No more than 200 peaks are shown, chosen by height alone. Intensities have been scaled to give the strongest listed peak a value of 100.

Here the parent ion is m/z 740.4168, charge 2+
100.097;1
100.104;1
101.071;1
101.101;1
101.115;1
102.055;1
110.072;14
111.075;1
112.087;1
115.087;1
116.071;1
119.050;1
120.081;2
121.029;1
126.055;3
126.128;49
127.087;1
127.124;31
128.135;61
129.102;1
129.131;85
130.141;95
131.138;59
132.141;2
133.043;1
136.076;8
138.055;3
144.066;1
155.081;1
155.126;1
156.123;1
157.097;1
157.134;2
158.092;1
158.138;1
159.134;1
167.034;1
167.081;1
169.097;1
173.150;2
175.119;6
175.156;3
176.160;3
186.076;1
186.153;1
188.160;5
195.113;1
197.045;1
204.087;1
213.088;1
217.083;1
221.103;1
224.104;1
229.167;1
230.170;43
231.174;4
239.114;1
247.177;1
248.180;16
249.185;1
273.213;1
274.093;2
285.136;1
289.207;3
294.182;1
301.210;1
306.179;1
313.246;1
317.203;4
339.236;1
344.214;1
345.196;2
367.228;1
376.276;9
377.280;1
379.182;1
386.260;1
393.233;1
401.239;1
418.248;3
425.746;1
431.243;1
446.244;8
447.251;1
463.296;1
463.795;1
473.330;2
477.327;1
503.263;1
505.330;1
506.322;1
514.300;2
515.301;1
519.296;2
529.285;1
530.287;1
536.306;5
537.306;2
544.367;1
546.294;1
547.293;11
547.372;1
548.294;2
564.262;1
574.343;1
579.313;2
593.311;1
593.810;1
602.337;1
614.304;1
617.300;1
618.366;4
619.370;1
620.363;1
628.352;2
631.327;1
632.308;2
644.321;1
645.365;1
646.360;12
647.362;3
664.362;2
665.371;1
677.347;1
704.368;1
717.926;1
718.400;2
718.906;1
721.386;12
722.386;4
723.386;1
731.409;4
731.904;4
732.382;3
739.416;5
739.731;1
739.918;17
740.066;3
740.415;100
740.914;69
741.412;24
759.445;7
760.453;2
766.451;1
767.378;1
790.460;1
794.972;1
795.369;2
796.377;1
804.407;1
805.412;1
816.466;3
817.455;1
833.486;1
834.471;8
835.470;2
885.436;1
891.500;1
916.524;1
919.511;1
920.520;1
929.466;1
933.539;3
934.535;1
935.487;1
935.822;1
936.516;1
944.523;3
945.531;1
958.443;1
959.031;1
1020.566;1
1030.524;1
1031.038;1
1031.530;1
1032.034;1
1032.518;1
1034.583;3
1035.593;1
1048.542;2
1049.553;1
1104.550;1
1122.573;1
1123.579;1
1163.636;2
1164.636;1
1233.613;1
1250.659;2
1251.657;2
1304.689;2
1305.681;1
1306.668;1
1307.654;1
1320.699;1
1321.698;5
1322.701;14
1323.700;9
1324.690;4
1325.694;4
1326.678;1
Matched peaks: 101.07 -> Imm-Q, 102.06 -> Imm-E, 126.13 -> reporter, 127.12 -> reporter, 128.14 -> reporter, 129.13 -> reporter, 130.14 -> reporter, 131.14 -> reporter, 132.14 -> reporter M+1, 133.04 -> Imm-C(cam), 230.17 -> intact tag, 231.17 -> intact tag M+1, 289.21 -> a1, 317.20 -> b1, 376.28 -> y1, 377.28 -> y1 M+1, 418.25 -> a2, 446.24 -> b2, 447.25 -> b2 M+1, 519.30 -> a3, 529.29 -> b3-H2O, 530.29 -> b3-H2O M+1, 536.31 -> y2, 537.31 -> y2 M+1, 547.29 -> b3, 548.29 -> b3 M+1, 618.37 -> a4, 619.37 -> a4 M+1, 628.35 -> b4-H2O, 646.36 -> b4, 647.36 -> b4 M+1, 664.36 -> y3, 665.37 -> y3 M+1, 721.39 -> y4, 722.39 -> y4 M+1, 723.39 -> y4 M+2, 731.41 -> prec-H2O++, 731.90 -> prec-H2O++ M+1, 740.42 -> prec++, 740.91 -> prec++ M+1, 741.41 -> prec++ M+2, 759.45 -> b5, 760.45 -> b5 M+1, 816.47 -> b6, 834.47 -> y5, 835.47 -> y5 M+1, 916.52 -> a7, 933.54 -> y6, 934.54 -> y6 M+1, 944.52 -> b7, 945.53 -> b7 M+1, 1034.58 -> y7, 1035.59 -> y7 M+1, 1104.55 -> b8, 1163.64 -> y8, 1164.64 -> y8 M+1
Peptide matches:
* [+229.1629]-SETVIGQC[+57.0215]K[+229.1629] | 99%
Calculated monoisotopic mass: 1478.8169 Da
Error: +1.5 ppm
Intensity explained: 75%
Bonds covered: 8 of 8
Cleavage: one end was not made by the enzyme
Residues the ladder does not order: none

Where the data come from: The analysed material came from Bos taurus. Conditions of this sample: material: serum. Digestion: trypsin. Which instrument? Q Exactive.